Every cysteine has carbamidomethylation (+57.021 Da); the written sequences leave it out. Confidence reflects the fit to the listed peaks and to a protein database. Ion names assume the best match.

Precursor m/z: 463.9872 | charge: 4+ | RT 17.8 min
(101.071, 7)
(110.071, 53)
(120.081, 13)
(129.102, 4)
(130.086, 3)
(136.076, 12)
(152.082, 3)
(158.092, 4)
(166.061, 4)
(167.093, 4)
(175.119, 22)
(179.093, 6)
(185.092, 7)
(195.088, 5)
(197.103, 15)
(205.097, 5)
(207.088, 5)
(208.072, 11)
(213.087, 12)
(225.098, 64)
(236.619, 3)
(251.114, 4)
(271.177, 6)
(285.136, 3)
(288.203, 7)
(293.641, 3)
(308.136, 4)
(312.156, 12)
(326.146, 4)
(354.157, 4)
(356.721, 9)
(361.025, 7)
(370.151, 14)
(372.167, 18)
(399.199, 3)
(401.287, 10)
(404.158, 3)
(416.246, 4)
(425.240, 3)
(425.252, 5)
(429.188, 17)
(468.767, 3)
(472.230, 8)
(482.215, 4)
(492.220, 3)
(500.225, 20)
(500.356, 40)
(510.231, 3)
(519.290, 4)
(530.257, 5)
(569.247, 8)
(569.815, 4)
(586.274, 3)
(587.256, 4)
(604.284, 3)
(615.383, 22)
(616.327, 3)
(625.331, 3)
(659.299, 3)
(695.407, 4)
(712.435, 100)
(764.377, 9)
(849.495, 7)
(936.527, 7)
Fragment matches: y6 (712.435); b2 (225.098); Imm-H (110.071); y4 (500.356); y5 (615.383); y1 (175.119); b5 (500.225); b3 (372.167); b4 (429.188); a2 (197.103); Imm-F (120.081); internal-PDV (312.156); internal-PD (213.087); y3 (401.287); y6^2+ (356.721); a5 (472.230); b6-18 (569.247); y2 (288.203); y8 (936.527); Imm-Q (101.071); y7 (849.495); internal-PD-28 (185.092); y2-17 (271.177); y7^2+ (425.252); b2-18 (207.088); internal-FG (205.097); y7-18^2+ (416.246); b3-18 (354.157); internal-TSH-18 (308.136); b5-18 (482.215); y10^2+ (569.815); internal-TSH (326.146); y9^2+ (519.290); b6 (587.256); y6-17 (695.407); y1-17 (158.092); internal-HF (285.136); y11-17^2+ (625.331); internal-PDVI (425.240); y8^2+ (468.767)
Putative IDs:
#1 SHFGASQTTSHPDVIIR (99%)
Theoretical neutral mass: 1851.9228 Da; Intensity explained: 82%; Bonds covered: 15 of 16; Protein: Basement membrane-specific heparan sulfate proteoglycan core protein-like (O3P69_003489, A0AAW0UHW4); Protein positions: 2197-2213; Taxon: Scylla paramamosain; Measured neutral mass: 1851.920 Da; Residues the ladder does not order: S1-H2

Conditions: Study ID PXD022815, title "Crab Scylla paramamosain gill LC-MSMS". This one is from Scylla paramamosain. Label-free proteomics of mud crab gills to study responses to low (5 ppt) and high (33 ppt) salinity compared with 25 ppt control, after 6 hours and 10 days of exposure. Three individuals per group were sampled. Digestion of the proteins employed trypsin. Instrument: Orbitrap Fusion Lumos (fragmentation by HCD).